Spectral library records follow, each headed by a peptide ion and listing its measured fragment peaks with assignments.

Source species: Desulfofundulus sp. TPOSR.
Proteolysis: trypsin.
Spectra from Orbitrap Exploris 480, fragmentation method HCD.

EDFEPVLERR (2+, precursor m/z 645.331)
{"mz": 102.056, "int": 93} (a1)
{"mz": 110.072, "int": 43}
{"mz": 112.087, "int": 47} (imm(R-NH3))
{"mz": 120.081, "int": 234} (imm(F))
{"mz": 129.103, "int": 269}
{"mz": 175.120, "int": 195} (y1)
{"mz": 203.104, "int": 92}
{"mz": 203.140, "int": 62}
{"mz": 231.098, "int": 43}
{"mz": 245.078, "int": 157} (b2)
{"mz": 254.155, "int": 40}
{"mz": 277.120, "int": 66} (FE internal)
{"mz": 331.222, "int": 198} (y2)
{"mz": 374.135, "int": 59} (b3-H2O)
{"mz": 376.726, "int": 76} (y6-NH3^2)
{"mz": 385.239, "int": 678} (y6^2)
{"mz": 392.147, "int": 91} (b3)
{"mz": 439.258, "int": 44} (EPVL internal)
{"mz": 449.762, "int": 55} (y7^2)
{"mz": 494.294, "int": 84}
{"mz": 523.296, "int": 999} (y8^2)
{"mz": 529.828, "int": 107}
{"mz": 543.825, "int": 126}
{"mz": 556.323, "int": 71} (y4-NH3)
{"mz": 558.334, "int": 42}
{"mz": 580.810, "int": 137} (y9^2)
{"mz": 595.353, "int": 65}
{"mz": 613.363, "int": 43}
{"mz": 636.326, "int": 465} (parent-H2O^2)
{"mz": 709.446, "int": 40}
{"mz": 734.424, "int": 40}
{"mz": 744.415, "int": 47}
{"mz": 752.446, "int": 343} (y6-NH3)
{"mz": 769.472, "int": 229} (y6)
{"mz": 881.491, "int": 51} (y7-NH3)
{"mz": 898.512, "int": 41} (y7)
{"mz": 987.572, "int": 60}
{"mz": 1086.646, "int": 69}
{"mz": 1115.545, "int": 64} (b9)
{"mz": 1133.547, "int": 58}
Confidence: 99%

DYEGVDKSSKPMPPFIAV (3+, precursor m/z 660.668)
{"mz": 101.072, "int": 118}
{"mz": 118.087, "int": 850} (y1)
{"mz": 129.103, "int": 113}
{"mz": 136.076, "int": 97} (imm(Y))
{"mz": 143.119, "int": 213}
{"mz": 185.129, "int": 124} (IA internal)
{"mz": 189.124, "int": 999} (y2)
{"mz": 212.140, "int": 103}
{"mz": 251.104, "int": 705} (a2)
{"mz": 279.099, "int": 471} (b2)
{"mz": 342.183, "int": 180} (PPF internal)
{"mz": 408.142, "int": 201} (b3)
{"mz": 455.268, "int": 141} (PPFI internal)
{"mz": 465.164, "int": 360} (b4)
{"mz": 478.894, "int": 117}
{"mz": 536.238, "int": 118} (a5)
{"mz": 564.234, "int": 170} (b5)
{"mz": 604.366, "int": 264}
{"mz": 669.310, "int": 275} (b12^2)
{"mz": 700.849, "int": 111}
{"mz": 717.839, "int": 157} (b13^2)
{"mz": 725.847, "int": 183}
{"mz": 757.392, "int": 101}
{"mz": 774.403, "int": 135}
{"mz": 774.914, "int": 315}
{"mz": 775.415, "int": 393}
{"mz": 782.396, "int": 133}
{"mz": 782.894, "int": 151}
{"mz": 801.896, "int": 182}
{"mz": 825.903, "int": 220}
{"mz": 830.890, "int": 97} (b15-H2O^2)
{"mz": 831.391, "int": 131} (b15-NH3^2)
{"mz": 839.898, "int": 841} (b15^2)
{"mz": 858.446, "int": 100}
{"mz": 882.445, "int": 202}
{"mz": 896.440, "int": 335} (b16^2)
{"mz": 1115.565, "int": 223}
{"mz": 1228.650, "int": 184}
{"mz": 1271.650, "int": 147}
{"mz": 1337.608, "int": 106} (b12)
Confidence: 99%

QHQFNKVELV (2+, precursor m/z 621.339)
{"mz": 110.072, "int": 222} (imm(H))
{"mz": 118.087, "int": 354} (y1)
{"mz": 129.103, "int": 646}
{"mz": 157.134, "int": 341}
{"mz": 215.140, "int": 296} (EL-CO internal)
{"mz": 221.104, "int": 323}
{"mz": 231.172, "int": 590} (y2)
{"mz": 243.135, "int": 264} (EL internal)
{"mz": 248.115, "int": 437} (b2-H2O)
{"mz": 249.099, "int": 999} (b2-NH3)
{"mz": 266.126, "int": 496} (b2)
{"mz": 377.159, "int": 393} (b3-NH3)
{"mz": 413.205, "int": 241}
{"mz": 419.225, "int": 243}
{"mz": 423.723, "int": 204}
{"mz": 424.217, "int": 302}
{"mz": 432.729, "int": 221} (b7-H2O^2)
{"mz": 433.224, "int": 228} (b7-NH3^2)
{"mz": 455.753, "int": 277}
{"mz": 469.748, "int": 269}
{"mz": 497.249, "int": 543} (b8-H2O^2)
{"mz": 497.746, "int": 675} (b8-NH3^2)
{"mz": 505.266, "int": 541}
{"mz": 539.796, "int": 420}
{"mz": 540.290, "int": 374}
{"mz": 553.794, "int": 544} (b9-H2O^2)
{"mz": 562.799, "int": 259} (b9^2)
{"mz": 612.335, "int": 851} (parent-H2O^2)
{"mz": 637.284, "int": 232} (b5-H2O)
{"mz": 638.273, "int": 398} (b5-NH3)
{"mz": 655.299, "int": 297} (b5)
{"mz": 746.392, "int": 213}
{"mz": 765.377, "int": 246} (b6-H2O)
{"mz": 766.374, "int": 291} (b6-NH3)
{"mz": 846.440, "int": 278}
{"mz": 847.433, "int": 244}
{"mz": 848.478, "int": 202}
{"mz": 865.439, "int": 245} (b7-NH3)
{"mz": 959.530, "int": 257} (y8-NH3)
{"mz": 994.488, "int": 369} (b8-NH3)
Confidence: 99%